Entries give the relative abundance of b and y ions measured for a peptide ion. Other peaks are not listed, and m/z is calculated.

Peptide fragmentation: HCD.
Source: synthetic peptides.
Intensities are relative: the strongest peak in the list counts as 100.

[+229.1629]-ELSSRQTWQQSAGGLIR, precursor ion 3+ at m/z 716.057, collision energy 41
175.119, 100 "y1"
288.203, 8 "y2"
359.213, 40 "b1"
401.287, 3 "y3"
401.735, 20 "b5²⁺"
458.309, 6 "y4"
465.764, 4 "b6²⁺"
472.297, 23 "b2"
515.330, 18 "y5"
516.288, 7 "b7²⁺"
559.329, 22 "b3"
586.367, 20 "y6"
608.825, 5 "y11²⁺"
609.327, 11 "b8²⁺"
646.361, 13 "b4"
673.399, 39 "y7"
737.386, 17 "b10²⁺"
780.902, 13 "b11²⁺"
794.421, 3 "y14²⁺"
801.458, 28 "y8"
802.462, 17 "b5"
816.421, 7 "b12²⁺"
837.937, 5 "y15²⁺"
844.931, 18 "b13²⁺"
873.442, 34 "b14²⁺"
894.479, 15 "y16²⁺"
929.516, 23 "y9"
929.984, 3 "b15²⁺"
930.521, 12 "b6"
986.526, 9 "b16²⁺"
1115.596, 14 "y10"
1216.643, 8 "y11"
1217.648, 6 "b8"
1344.702, 7 "y12"
1345.706, 4 "b9"

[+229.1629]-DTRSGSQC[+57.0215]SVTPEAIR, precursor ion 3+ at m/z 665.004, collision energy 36
175.119, 100 "y1"
288.203, 4 "y2"
293.171, 8 "y5²⁺"
301.677, 8 "b3²⁺"
345.197, 40 "b1"
359.240, 24 "y3"
481.249, 8 "b7²⁺"
488.283, 4 "y4"
561.264, 12 "b8²⁺"
585.336, 56 "y5"
604.780, 20 "b9²⁺"
654.314, 28 "b10²⁺"
686.383, 28 "y6"
696.333, 16 "y13²⁺"
704.838, 36 "b11²⁺"
785.452, 16 "y7"
817.886, 44 "b13²⁺"
824.907, 52 "y15²⁺"
853.404, 32 "b14²⁺"
872.484, 24 "y8"
909.946, 12 "b15²⁺"
1032.514, 20 "y9"
1160.573, 4 "y10"
1304.626, 4 "y12"
1391.658, 4 "y13"

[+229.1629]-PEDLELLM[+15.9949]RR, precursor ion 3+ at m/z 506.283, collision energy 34
175.119, 43 "y1"
352.715, 43 "y5²⁺"
456.266, 14 "b2"
473.779, 86 "y7²⁺"
571.292, 100 "b3"
671.866, 7 "b9²⁺"
684.377, 21 "b4"
813.419, 36 "b5"
926.503, 7 "b6"

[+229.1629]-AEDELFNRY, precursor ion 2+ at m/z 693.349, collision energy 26
182.081, 13 "y1"
301.207, 11 "b1"
338.182, 5 "y2"
430.250, 18 "b2"
452.225, 4 "y3"
545.277, 100 "b3"
599.294, 7 "y4"
602.812, 71 "b8²⁺"
674.319, 49 "b4"
712.378, 35 "y5"
787.404, 51 "b5"
841.420, 91 "y6"
934.472, 29 "b6"
956.447, 18 "y7"
1048.515, 13 "b7"
1085.490, 15 "y8"

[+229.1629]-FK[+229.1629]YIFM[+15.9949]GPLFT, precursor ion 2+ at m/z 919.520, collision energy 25
267.134, 3 "y2"
377.239, 2 "b1"
477.271, 6 "y4"
534.292, 6 "y5"
579.360, 3 "b5²⁺"
652.878, 13 "b6²⁺"
681.388, 13 "b7²⁺"
729.915, 2 "b8²⁺"
734.497, 2 "b2"
786.457, 69 "b9²⁺"
859.991, 100 "b10²⁺"
897.560, 4 "b3"
1010.644, 7 "b4"
1157.712, 7 "b5"
1304.748, 6 "b6"
1361.769, 4 "b7"

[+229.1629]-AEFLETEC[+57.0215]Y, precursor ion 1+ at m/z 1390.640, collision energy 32
301.207, 20 "b1"
342.112, 6 "y2"
430.250, 70 "b2"
577.318, 93 "b3"
690.402, 74 "b4"
819.445, 100 "b5"
920.493, 38 "b6"
1049.535, 34 "b7"
1209.566, 11 "b8"

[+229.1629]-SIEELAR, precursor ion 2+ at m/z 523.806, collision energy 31
175.119, 87 "y1"
317.202, 16 "b1"
359.240, 54 "y3"
430.286, 13 "b2"
488.283, 40 "y4"
559.329, 42 "b3"
617.325, 13 "y5"
688.371, 100 "b4"
730.409, 15 "y6"
801.456, 69 "b5"
872.493, 72 "b6"

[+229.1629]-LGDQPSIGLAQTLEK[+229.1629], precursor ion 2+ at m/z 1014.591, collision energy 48
343.254, 20 "b1"
376.276, 21 "y1"
400.276, 14 "b2"
505.318, 9 "y2"
515.303, 100 "b3"
618.402, 5 "y3"
643.361, 24 "b4"
719.450, 4 "y4"
740.414, 4 "b5"
827.446, 8 "b6"
847.509, 1 "y5"
918.546, 2 "y6"
940.530, 2 "b7"
997.552, 6 "b8"
1110.636, 2 "b9"

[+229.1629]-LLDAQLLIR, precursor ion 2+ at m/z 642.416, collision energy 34
175.119, 69 "y1"
288.203, 6 "y2"
343.254, 46 "b1"
401.287, 5 "y3"
456.338, 18 "b2"
514.371, 4 "y4"
571.365, 100 "b3"
713.467, 95 "y6"
770.461, 34 "b5"
828.494, 16 "y7"
883.545, 27 "b6"
941.578, 25 "y8"
996.629, 23 "b7"
1109.713, 10 "b8"

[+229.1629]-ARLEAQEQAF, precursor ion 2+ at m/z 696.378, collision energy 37
166.086, 26 "y1"
237.123, 10 "y2"
301.207, 2 "b1"
365.182, 1 "y3"
385.740, 4 "b5²⁺"
449.769, 26 "b6²⁺"
457.308, 4 "b2"
514.290, 69 "b7²⁺"
578.320, 100 "b8²⁺"
613.838, 21 "b9²⁺"
699.435, 10 "b4"
770.472, 8 "b5"
898.531, 13 "b6"
1027.573, 23 "b7"
1155.632, 6 "b8"
1226.669, 1 "b9"

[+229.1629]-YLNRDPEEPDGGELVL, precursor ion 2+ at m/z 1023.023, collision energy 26
231.170, 5 "y2"
393.234, 6 "b1"
506.318, 4 "b2"
587.340, 2 "y6"
620.361, 2 "b3"
623.817, 12 "b8²⁺"
672.343, 2 "b9²⁺"
729.857, 100 "b10²⁺"
758.367, 4 "b11²⁺"
776.462, 3 "b4"
786.878, 3 "b12²⁺"
799.420, 19 "y8"
851.400, 41 "b13²⁺"
891.489, 40 "b5"
907.942, 73 "b14²⁺"
928.462, 3 "y9"
957.476, 96 "b15²⁺"
1117.584, 6 "b7"
1154.558, 16 "y11"
1246.627, 15 "b8"
1458.706, 3 "b10"
1539.729, 1 "y14"
1652.813, 1 "y15"

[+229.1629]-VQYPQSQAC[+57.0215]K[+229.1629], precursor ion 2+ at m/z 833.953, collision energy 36
329.239, 45 "b1"
376.276, 15 "y1"
457.297, 72 "b2"
524.276, 9 "y7²⁺"
536.306, 18 "y2"
605.808, 2 "y8²⁺"
607.344, 22 "y3"
620.361, 50 "b3"
717.413, 2 "b4"
735.402, 12 "y4"
822.434, 22 "y5"
845.472, 10 "b5"
932.504, 7 "b6"
950.493, 7 "y6"
1047.545, 100 "y7"
1060.562, 8 "b7"
1131.600, 6 "b8"
1210.609, 22 "y8"
1291.630, 4 "b9"
1338.667, 21 "y9"

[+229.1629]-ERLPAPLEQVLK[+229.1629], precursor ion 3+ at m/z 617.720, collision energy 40
245.184, 2 "y2²⁺"
258.161, 26 "b2²⁺"
314.703, 7 "b3²⁺"
359.213, 6 "b1"
363.229, 10 "b4²⁺"
376.276, 83 "y1"
398.748, 22 "b5²⁺"
447.274, 47 "b6²⁺"
489.360, 100 "y2"
503.816, 24 "b7²⁺"
515.314, 12 "b2"
528.337, 3 "y7²⁺"
568.337, 57 "b8²⁺"
588.428, 43 "y3"
612.382, 19 "y9²⁺"
628.398, 5 "b3"
632.367, 60 "b9²⁺"
668.924, 1 "y10²⁺"
681.901, 14 "b10²⁺"
716.487, 26 "y4"
725.451, 3 "b4"
738.443, 6 "b11²⁺"
746.974, 3 "y11²⁺"
796.488, 23 "b5"
845.529, 21 "y5"
893.541, 2 "b6"
958.613, 7 "y6"
1006.625, 7 "b7"
1055.666, 8 "y7"
1126.703, 2 "y8"
1135.667, 19 "b8"
1223.756, 4 "y9"
1263.726, 8 "b9"
1336.840, 3 "y10"
1362.794, 2 "b10"
1475.878, 2 "b11"

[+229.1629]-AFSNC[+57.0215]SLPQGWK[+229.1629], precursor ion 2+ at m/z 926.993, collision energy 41
301.207, 67 "b1"
376.276, 100 "y1"
448.276, 30 "b2"
535.308, 18 "b3"
562.355, 19 "y2"
619.377, 37 "y3"
649.351, 23 "b4"
747.435, 6 "y4"
809.381, 34 "b5"
844.488, 60 "y5"
896.413, 42 "b6"
957.572, 4 "y6"
1009.497, 13 "b7"